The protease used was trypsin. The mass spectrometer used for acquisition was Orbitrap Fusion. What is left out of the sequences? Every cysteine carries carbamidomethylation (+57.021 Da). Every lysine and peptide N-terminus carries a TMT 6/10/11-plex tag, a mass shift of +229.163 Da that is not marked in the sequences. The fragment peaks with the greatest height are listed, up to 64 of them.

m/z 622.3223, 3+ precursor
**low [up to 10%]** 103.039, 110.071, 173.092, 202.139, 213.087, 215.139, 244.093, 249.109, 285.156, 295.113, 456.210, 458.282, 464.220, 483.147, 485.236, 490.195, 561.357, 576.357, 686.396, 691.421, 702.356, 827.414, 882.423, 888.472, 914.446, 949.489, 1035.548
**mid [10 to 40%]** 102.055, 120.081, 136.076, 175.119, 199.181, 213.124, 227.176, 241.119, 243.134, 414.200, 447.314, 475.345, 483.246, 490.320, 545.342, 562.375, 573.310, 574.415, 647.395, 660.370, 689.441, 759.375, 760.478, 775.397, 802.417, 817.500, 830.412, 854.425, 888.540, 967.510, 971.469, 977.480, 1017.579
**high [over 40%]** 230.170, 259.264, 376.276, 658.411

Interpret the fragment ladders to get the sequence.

The neutral mass calculated from the precursor m/z 622.3223 and charge 3+ is 1863.945 Da.

Stepping through the y ions from the C-terminus, beginning from water plus a proton (19.018):
y1 175.119: +156.101 = R
y 545.342: +370.223 = a stretch that the mass alone does not identify
y 660.370: +115.028 = D
y 775.397: +115.027 = D
y 1035.548: +260.151 = perhaps F + L/I (order unknown)
Final y -> MH+: 829.40 = a stretch that the mass alone does not identify

In the b series, reading runs from the N-terminus and begins at a proton (1.007):
b2 458.282: +457.275 = perhaps D + L/I, or E + V, or M + P, after taking off the terminal +229.16 (order unknown)
b3 573.310: +115.028 = D
b4 702.356: +129.046 = E
b5 759.375: +57.019 = G
b6 830.412: +71.037 = A
b7 977.480: +147.068 = F

From b 977.480, y 775.397 and the neutral mass: 113.08 = L/I

The steps fix <gap 457.275>DEGAFLDD<gap 370.223>R, where a mass stands for residues that they leave open. Mass does not tell L from I, so L stands for either.

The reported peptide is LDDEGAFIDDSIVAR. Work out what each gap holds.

- [TMT6plex]-LD: calculated 457.274, observed 457.275
- SIVA: calculated 370.222, observed 370.223
The peptide's calculated mass is 1863.942 Da.

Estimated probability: 99%
Fragment annotation: y1 (175.119), y5 (545.342), y6 (660.370), y7 (775.397), y9 (1035.548), b2 (458.282), b3 (573.310), b4 (702.356), b5 (759.375), b6 (830.412), b7 (977.480), a6 (802.417), a7 (949.489), immonium E (102.055), immonium F (120.081), whole tag (230.170)